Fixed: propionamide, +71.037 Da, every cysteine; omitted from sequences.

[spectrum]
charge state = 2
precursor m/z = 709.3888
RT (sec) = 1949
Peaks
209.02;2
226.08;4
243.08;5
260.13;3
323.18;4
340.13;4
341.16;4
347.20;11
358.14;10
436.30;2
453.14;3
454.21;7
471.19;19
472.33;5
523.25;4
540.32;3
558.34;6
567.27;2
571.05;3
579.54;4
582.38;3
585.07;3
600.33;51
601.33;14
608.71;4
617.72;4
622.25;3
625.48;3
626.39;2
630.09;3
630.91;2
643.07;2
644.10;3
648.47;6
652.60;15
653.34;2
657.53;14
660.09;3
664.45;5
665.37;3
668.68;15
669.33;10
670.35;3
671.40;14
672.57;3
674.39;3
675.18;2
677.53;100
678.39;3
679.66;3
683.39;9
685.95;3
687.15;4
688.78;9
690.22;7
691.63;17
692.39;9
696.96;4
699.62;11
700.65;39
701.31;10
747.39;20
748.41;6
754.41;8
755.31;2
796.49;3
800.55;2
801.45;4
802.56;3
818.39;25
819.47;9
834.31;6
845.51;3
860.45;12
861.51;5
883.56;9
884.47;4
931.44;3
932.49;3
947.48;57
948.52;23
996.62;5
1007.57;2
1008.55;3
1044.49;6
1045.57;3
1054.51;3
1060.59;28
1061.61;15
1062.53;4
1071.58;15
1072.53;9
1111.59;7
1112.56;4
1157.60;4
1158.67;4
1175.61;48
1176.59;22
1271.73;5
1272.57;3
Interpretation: NKDISLM[Oxidation]PGVSIK (secure, 99%)
Chemical formula: C61H108N16O20S
Monoisotopic mass: 1416.7647 Da
Error: -1.1 ppm
Explained intensity: 59%
Bond coverage: 10 of 12
Neutral mass: 1416.763 Da
Order taken from the database: P8-V10
Interpreted peaks:
226.08  b(2)-NH3
243.08  b(2)
260.13  y(2)
340.13  b(3)-H2O
347.20  y(3)
358.14  b(3)
453.14  b(4)-H2O
454.21  b(4)-NH3
471.19  b(4)
472.33  b(4) isotope
540.32  b(5)-H2O
558.34  b(5)
582.38  y(6)-H2O
600.33  y(6)
601.33  y(6) isotope
652.60  y(12)(2+)
653.34  b(6)-H2O
671.40  b(6)
672.57  b(6) isotope
700.65  precursor-H2O(2+)
701.31  precursor-NH3(2+)
747.39  y(7)
748.41  y(7) isotope
801.45  b(7)-NH3
802.56  b(7)-NH3 isotope
818.39  b(7)
819.47  b(7) isotope
860.45  y(8)
861.51  y(8) isotope
947.48  y(9)
948.52  y(9) isotope
1054.51  b(10)-NH3
1060.59  y(10)
1061.61  y(10) isotope
1071.58  b(10)
1072.53  b(10) isotope
1157.60  y(11)-H2O
1175.61  y(11)
1176.59  y(11) isotope
1271.73  b(12)
1272.57  b(12) isotope

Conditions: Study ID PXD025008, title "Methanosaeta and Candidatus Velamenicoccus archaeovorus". Conditions of this sample: run type: fraction series; organism: Methanosaeta and Candidatus Velamenicoccus archaeovorus (enrichment culture); material: cells; medium: methanogenic medium with limonene as carbon source; extract: 10 000 S pellet (10kS cells); fraction: gel slice 02. Proteins were cut into peptides with trypsin. MS2 spectra: CID, acquired on LTQ Orbitrap Velos. Expect fragment mass errors of up to 0.5 m/z.